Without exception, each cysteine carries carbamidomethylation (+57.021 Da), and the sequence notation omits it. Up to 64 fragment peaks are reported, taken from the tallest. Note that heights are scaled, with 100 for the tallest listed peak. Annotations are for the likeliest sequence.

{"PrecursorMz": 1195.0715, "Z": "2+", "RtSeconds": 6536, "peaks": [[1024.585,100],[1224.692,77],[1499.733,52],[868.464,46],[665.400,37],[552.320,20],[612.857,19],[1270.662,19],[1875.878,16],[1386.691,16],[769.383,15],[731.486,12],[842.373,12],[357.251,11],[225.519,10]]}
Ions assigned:
- y4, 552.320
- y5, 665.400
- y8, 1024.585
- y10, 1270.662
- y12, 1499.733
Call: GLENTDFLNDMDPYVILTYR
Estimated confidence: 90%
Also possible: none
Mods: none; Molecular formula: C107H161N25O35S; Matched intensity: 49%; Protein's organism: Solanum lycopersicum; Measured neutral mass: 2388.128 Da; Order not shown by the fragments: G1-L8, N9-D10, M11-D12, P13-V15, L17-R20

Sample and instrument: Sample organism: Solanum lycopersicum. Sample details: strain: Micro-Tom; material: stamens from 10 mm floral buds. The digestion used trypsin. Spectra from Q Exactive.